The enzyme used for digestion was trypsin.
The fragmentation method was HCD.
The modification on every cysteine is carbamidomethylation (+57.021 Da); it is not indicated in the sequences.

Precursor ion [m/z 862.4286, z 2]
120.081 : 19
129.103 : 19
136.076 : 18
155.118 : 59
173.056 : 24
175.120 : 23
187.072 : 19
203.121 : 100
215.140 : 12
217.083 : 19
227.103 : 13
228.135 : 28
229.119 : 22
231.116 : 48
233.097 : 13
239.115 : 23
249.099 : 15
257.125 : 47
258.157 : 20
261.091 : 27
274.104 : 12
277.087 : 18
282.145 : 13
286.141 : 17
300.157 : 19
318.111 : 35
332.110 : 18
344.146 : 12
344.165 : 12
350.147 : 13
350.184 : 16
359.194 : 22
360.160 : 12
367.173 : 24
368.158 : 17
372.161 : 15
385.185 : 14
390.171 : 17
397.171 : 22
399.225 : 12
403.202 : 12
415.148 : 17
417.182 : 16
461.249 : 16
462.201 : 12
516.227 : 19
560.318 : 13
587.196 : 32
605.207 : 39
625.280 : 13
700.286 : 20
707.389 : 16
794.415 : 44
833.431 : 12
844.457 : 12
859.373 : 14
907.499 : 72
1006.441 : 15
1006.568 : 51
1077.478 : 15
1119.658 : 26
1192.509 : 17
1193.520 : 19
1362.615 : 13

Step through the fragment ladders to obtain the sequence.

A precursor at m/z 862.4286 with charge 2+ means a neutral mass of 1722.843 Da.

Series: y; read from: C-terminus; start: water plus a proton (19.018):
y1 175.120: +156.102 = R
y 461.249: +286.129 = a gap, not read here
y 560.318: +99.069 = V
y 707.389: +147.071 = F
y 794.415: +87.026 = S
y 907.499: +113.084 = L/I
y 1006.568: +99.069 = V
y 1119.658: +113.090 = L/I
Step from the final y ion to the whole peptide (MH+): 604.19 = a gap, not read here

b ladder, starting at 1.007 for a proton, read from the N-terminus:
b 173.056: +172.049 = possibly D + G
b 274.104: +101.048 = T
b 605.207: +331.103 = a gap, not read here

Putting the steps together: (172.049 Da)T(331.103 Da)LVLSFV(286.129 Da)R. This is not a full sequence. Each L may be isoleucine.

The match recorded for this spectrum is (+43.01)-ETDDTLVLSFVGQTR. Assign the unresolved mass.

172.049: (+43.01)-E, 172.048 by calculation
331.103: DDT, 331.102 by calculation
286.129: GQT, 286.128 by calculation
Total: 1722.842 Da calculated, 1722.843 Da from the precursor.

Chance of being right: 99%
Assigned peaks: 120.081 [Imm-F], 173.056 [b1+], 175.120 [y1+], 258.157 [y2-H2O+], 274.104 [b2+], 332.110 [internal-TDD], 461.249 [y4+], 560.318 [y5+], 587.196 [b5-H2O+], 605.207 [b5+], 700.286 [b6-H2O+], 707.389 [y6+], 794.415 [y7+], 907.499 [y8+], 1006.568 [y9+], 1119.658 [y10+]